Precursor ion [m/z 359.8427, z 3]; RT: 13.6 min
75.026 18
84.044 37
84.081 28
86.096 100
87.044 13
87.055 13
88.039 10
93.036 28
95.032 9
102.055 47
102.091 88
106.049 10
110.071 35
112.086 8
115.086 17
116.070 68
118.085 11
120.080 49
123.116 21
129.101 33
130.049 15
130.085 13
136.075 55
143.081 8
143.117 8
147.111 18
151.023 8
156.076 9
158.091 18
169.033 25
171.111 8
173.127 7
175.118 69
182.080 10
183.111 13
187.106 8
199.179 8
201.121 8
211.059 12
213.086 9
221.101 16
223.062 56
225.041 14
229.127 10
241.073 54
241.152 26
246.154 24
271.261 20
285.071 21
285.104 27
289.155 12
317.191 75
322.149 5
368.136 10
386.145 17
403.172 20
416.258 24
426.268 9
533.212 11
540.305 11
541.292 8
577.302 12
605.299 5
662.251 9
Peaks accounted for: {"84.044": "imm E-H2O", "102.055": "imm E", "110.071": "imm H", "112.086": "imm R-NH3", "120.080": "imm F", "158.091": "y1-NH3", "175.118": "y1", "221.101": "b2-CH4SO", "229.127": "y2-NH3", "246.154": "y2", "317.191": "y3", "322.149": "b3-CH4SO", "368.136": "b3-H2O", "386.145": "b3", "416.258": "y4", "533.212": "b4", "662.251": "b5"}
Call: M[Oxidation]HTFEVAAR (confidence 99%)
Monoisotopic mass: 1076.5073 Da | Error: -1.0 ppm | Matched intensity: 32% | Backbone bonds with an ion: 6 of 8 | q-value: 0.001 | Measured neutral mass: 1076.506 Da | Order not shown by the fragments: M1-T3

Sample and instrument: Protein cleavage by trypsin. Fragmentation mode: HCD.